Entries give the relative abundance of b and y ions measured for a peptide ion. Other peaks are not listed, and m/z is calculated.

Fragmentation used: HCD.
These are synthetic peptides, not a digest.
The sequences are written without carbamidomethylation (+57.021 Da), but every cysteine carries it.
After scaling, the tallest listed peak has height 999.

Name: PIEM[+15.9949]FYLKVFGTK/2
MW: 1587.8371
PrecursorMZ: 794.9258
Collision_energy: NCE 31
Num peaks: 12
147.113 302 y1
211.144 999 b2
248.160 296 y2
305.182 294 y3
340.187 393 b3
452.250 449 y4
551.319 357 y5
689.857 531 y11^2
746.399 348 y12^2
792.498 439 y7
955.561 663 y8
1102.630 648 y9

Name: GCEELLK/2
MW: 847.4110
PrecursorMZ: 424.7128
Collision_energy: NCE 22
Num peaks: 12
147.113 174 y1
218.059 362 b2
260.197 98 y2
347.102 38 b3
373.281 56 y3
396.202 295 y6^2
476.145 29 b4
502.324 150 y4
589.229 50 b5
631.366 999 y5
702.313 43 b6
791.397 5 y6

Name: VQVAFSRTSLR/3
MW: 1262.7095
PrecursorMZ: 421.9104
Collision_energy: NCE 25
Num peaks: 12
175.119 22 y1
228.134 162 b2
327.203 15 b3
360.212 21 y6^2
375.235 2 y3
433.746 46 y7^2
469.264 232 y8^2
476.283 4 y4
518.799 999 y9^2
545.306 8 b10^2
545.308 8 b5
582.828 369 y10^2

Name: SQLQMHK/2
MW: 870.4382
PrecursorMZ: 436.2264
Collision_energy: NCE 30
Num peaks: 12
147.113 413 y1
216.098 851 b2
284.172 386 y2
328.681 50 y5^2
329.182 75 b3
415.212 297 y3
457.241 32 b4
543.271 224 y4
588.281 19 b5
656.355 999 y5
725.340 42 b6
784.413 20 y6

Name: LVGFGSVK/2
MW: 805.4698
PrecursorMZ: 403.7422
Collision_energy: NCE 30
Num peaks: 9
147.113 100 y1
213.160 143 b2
246.181 80 y2
269.155 183 y5^2
333.213 41 y3
390.235 85 y4
537.303 51 y5
594.325 999 y6
693.393 229 y7

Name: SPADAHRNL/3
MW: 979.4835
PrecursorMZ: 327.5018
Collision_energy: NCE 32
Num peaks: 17
132.102 71 y1
185.092 91 b2
246.145 27 y2
256.129 21 b3
270.156 662 y4^2
305.675 461 y5^2
363.188 398 y6^2
368.180 52 b7^2
371.156 25 b4
398.707 483 y7^2
402.246 699 y3
447.233 46 y8^2
539.305 694 y4
610.342 999 y5
725.369 707 y6
735.353 38 b7
796.406 538 y7